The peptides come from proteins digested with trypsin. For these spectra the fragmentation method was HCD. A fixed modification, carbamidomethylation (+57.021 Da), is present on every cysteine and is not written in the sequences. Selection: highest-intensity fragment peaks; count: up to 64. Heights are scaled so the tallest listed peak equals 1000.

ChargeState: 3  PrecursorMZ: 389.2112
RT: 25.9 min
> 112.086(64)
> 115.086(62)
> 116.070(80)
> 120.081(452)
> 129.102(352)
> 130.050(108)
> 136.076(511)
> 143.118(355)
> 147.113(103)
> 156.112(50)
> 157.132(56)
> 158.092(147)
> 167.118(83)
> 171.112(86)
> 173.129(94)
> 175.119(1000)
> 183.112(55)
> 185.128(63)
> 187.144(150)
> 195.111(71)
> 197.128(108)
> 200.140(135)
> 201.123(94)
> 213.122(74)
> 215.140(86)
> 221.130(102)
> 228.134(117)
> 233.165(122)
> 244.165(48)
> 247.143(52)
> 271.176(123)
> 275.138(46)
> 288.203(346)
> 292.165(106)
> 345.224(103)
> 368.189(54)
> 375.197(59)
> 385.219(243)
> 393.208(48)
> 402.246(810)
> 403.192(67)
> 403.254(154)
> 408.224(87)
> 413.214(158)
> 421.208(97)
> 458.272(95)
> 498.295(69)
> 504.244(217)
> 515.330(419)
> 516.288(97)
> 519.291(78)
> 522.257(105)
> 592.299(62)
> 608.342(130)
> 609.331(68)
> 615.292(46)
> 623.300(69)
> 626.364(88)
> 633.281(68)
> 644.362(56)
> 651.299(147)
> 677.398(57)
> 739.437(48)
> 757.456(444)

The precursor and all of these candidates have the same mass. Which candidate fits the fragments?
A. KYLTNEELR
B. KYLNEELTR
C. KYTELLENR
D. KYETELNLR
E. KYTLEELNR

Candidate D.

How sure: 0.99
Fragment annotation: immonium R-NH3 (112.086); immonium Y (136.076); y_1-NH3+ (158.092); y_1+ (175.119); internal LN-CO (200.140); internal LN (228.134); y_2-NH3+ (271.176); b_2-NH3+ (275.138); y_2+ (288.203); b_2+ (292.165); y_3-NH3+ (385.219); a_3+ (393.208); y_3+ (402.246); b_3+ (421.208); b_4-H2O+ (504.244); y_4+ (515.330); b_4+ (522.257); a_5+ (623.300); y_5-H2O+ (626.364); b_5-H2O+ (633.281); b_5+ (651.299)